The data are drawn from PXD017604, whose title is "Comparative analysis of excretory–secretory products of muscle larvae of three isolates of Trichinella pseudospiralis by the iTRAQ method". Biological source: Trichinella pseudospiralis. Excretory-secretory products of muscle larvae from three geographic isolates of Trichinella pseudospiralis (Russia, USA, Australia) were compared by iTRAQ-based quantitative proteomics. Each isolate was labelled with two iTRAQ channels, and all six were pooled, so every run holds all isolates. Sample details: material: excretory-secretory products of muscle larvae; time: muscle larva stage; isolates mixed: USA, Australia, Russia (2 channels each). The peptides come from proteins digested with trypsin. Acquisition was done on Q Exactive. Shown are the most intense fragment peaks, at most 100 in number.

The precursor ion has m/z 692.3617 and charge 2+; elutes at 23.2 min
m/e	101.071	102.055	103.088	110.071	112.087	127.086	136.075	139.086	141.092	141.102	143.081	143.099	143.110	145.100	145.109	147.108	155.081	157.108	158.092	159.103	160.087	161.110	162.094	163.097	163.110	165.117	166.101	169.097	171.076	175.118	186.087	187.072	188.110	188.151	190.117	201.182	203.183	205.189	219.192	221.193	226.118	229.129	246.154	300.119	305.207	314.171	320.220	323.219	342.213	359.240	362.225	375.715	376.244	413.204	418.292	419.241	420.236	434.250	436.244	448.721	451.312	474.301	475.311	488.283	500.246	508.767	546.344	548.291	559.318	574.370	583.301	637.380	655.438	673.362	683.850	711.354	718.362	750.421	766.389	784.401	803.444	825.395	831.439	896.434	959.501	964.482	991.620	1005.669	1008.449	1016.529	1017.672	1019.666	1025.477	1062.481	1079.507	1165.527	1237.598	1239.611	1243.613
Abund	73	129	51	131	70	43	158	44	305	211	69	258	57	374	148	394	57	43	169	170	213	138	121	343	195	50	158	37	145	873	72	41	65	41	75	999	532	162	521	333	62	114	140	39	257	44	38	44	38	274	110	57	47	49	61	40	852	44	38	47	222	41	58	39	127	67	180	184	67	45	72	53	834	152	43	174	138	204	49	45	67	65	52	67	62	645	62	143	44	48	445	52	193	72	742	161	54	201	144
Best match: [+304.2054]-DYQNAELAR (high, 99%)
Modified residues: an iTRAQ 8-plex tag on the N-terminus
Chemical formula: C52[13C]7H94N17[15N]O20
Calculated mass: 1382.7097 Da
Intensity explained: 28%
Cleavages seen: 8 of 8
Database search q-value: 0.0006
Residues the ladder does not order: none
Peak assignments: 101.071 [immonium Q] | 102.055 [immonium E] | 112.087 [immonium R-NH3] | 136.075 [immonium Y] | 157.108 [y1-H2O] | 158.092 [y1-NH3] | 175.118 [y1] | 229.129 [y2-NH3] | 246.154 [y2] | 314.171 [int. AEL] | 342.213 [y3-NH3] | 359.240 [y3] | 420.236 [b1] | 488.283 [y4] | 559.318 [y5] | 583.301 [b2] | 673.362 [y6] | 683.850 [p-NH3²⁺] | 711.354 [b3] | 784.401 [y7-NH3] | 825.395 [b4] | 896.434 [b5] | 964.482 [y8] | 1008.449 [b6-NH3] | 1025.477 [b6]